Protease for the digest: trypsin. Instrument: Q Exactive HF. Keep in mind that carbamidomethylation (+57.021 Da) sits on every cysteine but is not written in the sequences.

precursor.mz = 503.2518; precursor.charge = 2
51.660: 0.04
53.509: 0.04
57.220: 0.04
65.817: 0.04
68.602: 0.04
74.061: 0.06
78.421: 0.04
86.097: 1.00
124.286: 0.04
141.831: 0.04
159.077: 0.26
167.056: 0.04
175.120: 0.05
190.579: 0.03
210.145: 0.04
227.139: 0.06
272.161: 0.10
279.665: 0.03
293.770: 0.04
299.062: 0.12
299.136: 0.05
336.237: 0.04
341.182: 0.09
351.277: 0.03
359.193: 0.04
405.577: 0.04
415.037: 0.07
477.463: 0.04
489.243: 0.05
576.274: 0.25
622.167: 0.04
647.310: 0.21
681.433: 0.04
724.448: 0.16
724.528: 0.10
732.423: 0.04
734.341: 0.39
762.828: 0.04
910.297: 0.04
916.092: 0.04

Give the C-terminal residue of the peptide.
Arginine, R.

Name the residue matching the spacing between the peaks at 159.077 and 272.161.
Peak-to-peak difference 113.084; matches leucine or isoleucine (L/I), residue mass 113.084.

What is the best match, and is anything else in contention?
TGLSASANER
Conf.: very strong, 99%

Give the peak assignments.
175.120 = y1 | 489.243 = y4 | 576.274 = y5 | 647.310 = y6 | 734.341 = y7 | 159.077 = b2 | 272.161 = b3 | 359.193 = b4 | 341.182 = b4-H2O | 74.061 = a1 | 86.097 = immonium L/I